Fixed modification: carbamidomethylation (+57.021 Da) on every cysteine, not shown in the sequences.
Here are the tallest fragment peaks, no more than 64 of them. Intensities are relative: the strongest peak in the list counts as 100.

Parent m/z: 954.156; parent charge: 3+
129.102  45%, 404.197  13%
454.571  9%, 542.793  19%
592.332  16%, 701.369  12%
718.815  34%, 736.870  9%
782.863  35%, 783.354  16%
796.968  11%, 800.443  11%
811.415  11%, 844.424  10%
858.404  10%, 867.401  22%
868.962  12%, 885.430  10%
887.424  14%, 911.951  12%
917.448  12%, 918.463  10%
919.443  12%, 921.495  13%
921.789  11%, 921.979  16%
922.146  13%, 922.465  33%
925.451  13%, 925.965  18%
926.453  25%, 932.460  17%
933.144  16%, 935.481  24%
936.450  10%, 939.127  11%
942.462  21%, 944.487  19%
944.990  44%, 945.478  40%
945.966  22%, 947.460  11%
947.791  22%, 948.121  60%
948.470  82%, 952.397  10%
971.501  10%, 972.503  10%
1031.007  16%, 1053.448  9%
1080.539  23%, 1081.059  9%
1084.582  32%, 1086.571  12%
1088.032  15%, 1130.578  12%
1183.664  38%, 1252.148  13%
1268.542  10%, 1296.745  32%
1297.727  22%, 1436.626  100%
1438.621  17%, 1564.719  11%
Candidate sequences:
- PPYMLVVGNIVIKPASQTITCENCR, 90%
PTMs: only the fixed ones | Calculated monoisotopic mass: 2859.4445 Da | Explained intensity: 41% | Bonds covered: 11 of 24 | Measured neutral mass: 2859.446 Da
Explained peaks: 701.37 = b6; 718.82 = y12 2+; 782.86 = y13 2+; 796.97 = b15 2+; 800.44 = b7; 945.48 = y16 2+; 948.47 = parent-NH3 3+; 952.40 = y7; 971.50 = b9; 972.50 = b9 isotope; 1031.01 = y18 2+; 1053.45 = y8; 1080.54 = y19 2+; 1084.58 = b10; 1183.66 = b11; 1252.15 = y22 2+; 1268.54 = y10; 1296.75 = b12; 1436.63 = y12; 1564.72 = y13

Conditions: Fragmentation: HCD. These are synthetic peptides, not a digest.